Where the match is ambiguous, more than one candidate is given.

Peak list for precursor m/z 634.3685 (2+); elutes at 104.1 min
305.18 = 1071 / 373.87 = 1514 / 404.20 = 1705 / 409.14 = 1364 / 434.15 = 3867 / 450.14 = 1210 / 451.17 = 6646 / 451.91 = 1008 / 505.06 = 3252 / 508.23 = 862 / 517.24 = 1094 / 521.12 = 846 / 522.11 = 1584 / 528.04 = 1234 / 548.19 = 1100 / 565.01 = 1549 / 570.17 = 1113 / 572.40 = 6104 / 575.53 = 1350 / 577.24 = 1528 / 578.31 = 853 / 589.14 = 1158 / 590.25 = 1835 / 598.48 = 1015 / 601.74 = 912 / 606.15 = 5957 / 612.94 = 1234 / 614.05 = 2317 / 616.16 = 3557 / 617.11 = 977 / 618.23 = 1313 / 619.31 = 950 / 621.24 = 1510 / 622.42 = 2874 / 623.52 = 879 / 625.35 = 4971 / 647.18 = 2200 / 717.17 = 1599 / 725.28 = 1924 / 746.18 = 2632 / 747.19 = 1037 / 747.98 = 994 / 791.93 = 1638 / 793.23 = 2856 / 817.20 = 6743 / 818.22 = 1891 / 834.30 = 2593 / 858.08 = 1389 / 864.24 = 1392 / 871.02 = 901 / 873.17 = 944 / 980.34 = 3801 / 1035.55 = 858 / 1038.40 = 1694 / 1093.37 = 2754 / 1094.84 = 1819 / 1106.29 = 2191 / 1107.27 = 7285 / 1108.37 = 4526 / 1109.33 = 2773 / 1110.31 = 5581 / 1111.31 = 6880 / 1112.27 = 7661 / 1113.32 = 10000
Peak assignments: 434.15 b1 | 451.17 y3 | 522.11 y4 | 548.19 b2 | 621.24 y5 | 625.35 prec-H2O²⁺ | 647.18 b3 | 746.18 b4 | 747.19 b4+i | 817.20 b5 | 818.22 b5+i | 834.30 y7 | 980.34 b6 | 1093.37 b7
Proposed sequence: [TMTpro]-ENVVAYLR
P(correct): 99%
PTMs: a TMTpro tag on the N-terminus; Elemental formula: C51[13C]7H95N13[15N]2O16; Calculated monoisotopic mass: 1266.7257 Da; Precursor mass error: -2.5 ppm; Cleavages seen: 7 of 7; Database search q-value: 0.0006; Order not shown by the fragments: none

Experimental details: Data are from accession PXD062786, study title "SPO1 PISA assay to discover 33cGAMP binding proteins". Taxonomy: Bacillus phage SPO1. Experimental condition: material: phage-infected cell lysate; extract: soluble protein after heat treatment (PISA); multiplexed conditions: buffer control, 3′3′-cGAMP 200 µM, 3′3′-cGG 200 µM; heat gradient 48–58 °C. Proteins were proteolysed with trypsin. Data were collected with CID fragmentation on Orbitrap Eclipse. Low-resolution MS/MS; allow 0.5 m/z on fragment masses.